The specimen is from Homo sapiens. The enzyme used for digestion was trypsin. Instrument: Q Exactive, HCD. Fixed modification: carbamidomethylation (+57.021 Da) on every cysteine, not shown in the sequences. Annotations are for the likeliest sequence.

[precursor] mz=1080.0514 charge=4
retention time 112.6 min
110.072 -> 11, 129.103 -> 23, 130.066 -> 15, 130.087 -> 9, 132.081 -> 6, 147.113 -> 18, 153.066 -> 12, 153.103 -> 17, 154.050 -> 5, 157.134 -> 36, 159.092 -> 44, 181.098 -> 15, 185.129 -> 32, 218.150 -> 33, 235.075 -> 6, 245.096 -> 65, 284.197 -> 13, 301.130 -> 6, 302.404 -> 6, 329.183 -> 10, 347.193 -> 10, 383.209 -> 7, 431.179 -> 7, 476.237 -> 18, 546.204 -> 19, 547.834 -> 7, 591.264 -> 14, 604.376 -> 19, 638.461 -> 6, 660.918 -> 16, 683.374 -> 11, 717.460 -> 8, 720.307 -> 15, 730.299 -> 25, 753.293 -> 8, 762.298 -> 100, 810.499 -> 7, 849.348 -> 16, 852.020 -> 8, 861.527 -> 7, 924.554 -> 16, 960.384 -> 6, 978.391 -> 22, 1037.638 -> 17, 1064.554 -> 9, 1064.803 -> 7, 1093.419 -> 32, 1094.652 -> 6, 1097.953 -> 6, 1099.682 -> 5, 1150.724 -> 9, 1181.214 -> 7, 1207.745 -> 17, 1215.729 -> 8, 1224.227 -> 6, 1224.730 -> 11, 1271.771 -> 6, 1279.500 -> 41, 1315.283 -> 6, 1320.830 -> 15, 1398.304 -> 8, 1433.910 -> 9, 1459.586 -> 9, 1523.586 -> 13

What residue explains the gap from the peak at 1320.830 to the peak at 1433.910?
The gap equals 113.080 and corresponds to leucine or isoleucine (L/I), which has a residue mass of 113.084.

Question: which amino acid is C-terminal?
That is lysine (K).

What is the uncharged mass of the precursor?
First m/z − 1.00728, then × 4: 4316.176 Da.

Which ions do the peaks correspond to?
147.113 (y1 +K), 218.150 (y2 +A), 347.193 (y3 +E), 476.237 (y4 +E), 591.264 (y5 +D), 720.307 (y6 +E), 849.348 (y7 +E), 978.391 (y8 +E), 1093.419 (y9 +D), 1279.500 (y10 +W), 1523.586 (y12 +PM(ox)), 762.298 (y12(2+)), 185.129 (b2 +AI), 284.197 (b3 +V), 683.374 (b7), 924.554 (b9 +KL), 1037.638 (b10 +I), 1150.724 (b11 +L), 1207.745 (b12 +G), 604.376 (b12(2+)), 1320.830 (b13 +L), 660.918 (b13(2+)), 1433.910 (b14 +I), 717.460 (b14(2+)), 810.499 (b15(2+) +W), 1224.227 (b22(2+)), 129.103 (y1-H2O), 130.087 (y1-NH3), 329.183 (y3-H2O), 960.384 (y8-H2O), 1459.586 (y12-CH4SO), 730.299 (y12-CH4SO(2+)), 852.020 (b16-H2O(2+)), 1271.771 (b23-H2O(2+)), 1315.283 (b24-H2O(2+)), 157.134 (a2), 235.075 (internal-SM(ox)), 245.096 (internal-M(ox)P), 301.130 (internal-HY), 431.179 (internal-PM(ox)W), 546.204 (internal-PM(ox)WD), 110.072 (imm(H)), 159.092 (imm(W)), 1224.730 (b22(2+) 13C)

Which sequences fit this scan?
AIVDGNLKLILGLIWTLILHYSISM(ox)PM(ox)WDEEEDEEAK
Match probability: 0.99